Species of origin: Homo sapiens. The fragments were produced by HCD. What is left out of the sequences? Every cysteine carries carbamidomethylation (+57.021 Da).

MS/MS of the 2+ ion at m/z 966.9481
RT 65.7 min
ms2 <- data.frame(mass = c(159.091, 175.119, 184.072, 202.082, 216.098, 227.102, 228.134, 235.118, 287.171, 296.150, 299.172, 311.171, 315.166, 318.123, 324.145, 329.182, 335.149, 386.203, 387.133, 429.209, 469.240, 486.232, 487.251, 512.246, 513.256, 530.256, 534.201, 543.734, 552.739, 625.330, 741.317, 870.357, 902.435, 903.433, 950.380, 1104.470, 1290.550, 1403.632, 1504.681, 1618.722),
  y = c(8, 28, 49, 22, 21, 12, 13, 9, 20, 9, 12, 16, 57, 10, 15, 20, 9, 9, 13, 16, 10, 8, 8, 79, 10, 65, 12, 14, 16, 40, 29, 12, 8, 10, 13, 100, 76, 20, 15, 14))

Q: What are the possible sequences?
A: [Carbamyl]-SALNTLWHPECFVCR 0.99

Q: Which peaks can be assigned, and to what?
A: 1104.47: y8; 512.25: b5-H2O; 1290.55: y9; 530.26: b5; 315.17: b3; 184.07: b2-H2O; 625.33: b6-H2O; 741.32: y5; 175.12: y1; 202.08: b2; 216.10: int(NT); 287.17: a3; 329.18: int(LNT); 1403.63: y10; 311.17: int(LNT-H2O); 429.21: b4; 552.74: y8^2+; 1504.68: y11; 324.15: int(WH); 543.73: y8-H2O^2+; 1618.72: y12; 950.38: y7-NH3; 228.13: int(LN); 387.13: int(PEC); 227.10: int(PE); 299.17: int(ALN); 870.36: y6; 534.20: int(PECF); 318.12: y2-NH3; 335.15: y2; 296.15: int(WH-CO); 235.12: int(HP); 159.09: W immonium

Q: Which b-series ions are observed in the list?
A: b2, b3, b4 and b5.

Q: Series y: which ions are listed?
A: y1, y2, y5, y6, y8, y9, y10, y11 and y12.

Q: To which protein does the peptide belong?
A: Paxillin (PXN, P49023), residues 489 to 503.